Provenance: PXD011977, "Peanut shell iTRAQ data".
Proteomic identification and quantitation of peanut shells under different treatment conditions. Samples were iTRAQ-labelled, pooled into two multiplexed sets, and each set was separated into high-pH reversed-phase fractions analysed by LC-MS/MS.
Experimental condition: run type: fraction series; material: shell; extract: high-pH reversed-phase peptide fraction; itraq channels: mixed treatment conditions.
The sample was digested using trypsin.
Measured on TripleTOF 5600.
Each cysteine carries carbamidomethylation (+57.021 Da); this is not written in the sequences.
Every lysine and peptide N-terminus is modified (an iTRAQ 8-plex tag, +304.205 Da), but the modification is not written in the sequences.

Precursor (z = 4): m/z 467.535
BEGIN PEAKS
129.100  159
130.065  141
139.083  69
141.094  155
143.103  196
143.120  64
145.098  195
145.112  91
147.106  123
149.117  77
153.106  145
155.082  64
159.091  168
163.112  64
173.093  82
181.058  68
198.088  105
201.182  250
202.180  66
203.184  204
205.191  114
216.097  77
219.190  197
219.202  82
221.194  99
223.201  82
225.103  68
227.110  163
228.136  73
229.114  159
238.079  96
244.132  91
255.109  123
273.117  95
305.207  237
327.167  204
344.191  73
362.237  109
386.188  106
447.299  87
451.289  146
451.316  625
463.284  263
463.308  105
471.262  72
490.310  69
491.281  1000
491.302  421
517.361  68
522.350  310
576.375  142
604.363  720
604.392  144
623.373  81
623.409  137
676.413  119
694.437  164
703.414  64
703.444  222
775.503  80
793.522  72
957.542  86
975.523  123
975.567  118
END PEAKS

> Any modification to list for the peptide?
None to report.

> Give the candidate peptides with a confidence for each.
  WIVQSGVVATAK (confident, 99%)

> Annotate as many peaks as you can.
  159.091 Imm-W
  244.132 int. SGV
  255.109 int. QSG-H2O
  273.117 int. QSG
  451.316 y1
  463.284 precursor-NH3++++
  463.308 a1
  491.302 b1
  522.350 y2
  576.375 a2
  604.363 b2
  623.373 y10-H2O++
  623.409 y3
  676.413 y4-H2O
  694.437 y4
  703.444 b3
  775.503 y5-H2O
  793.522 y5
  957.542 b6-H2O
  975.567 b6

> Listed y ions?
y1, y2, y3, y4 and y5.

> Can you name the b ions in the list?
b1, b2, b3 and b6.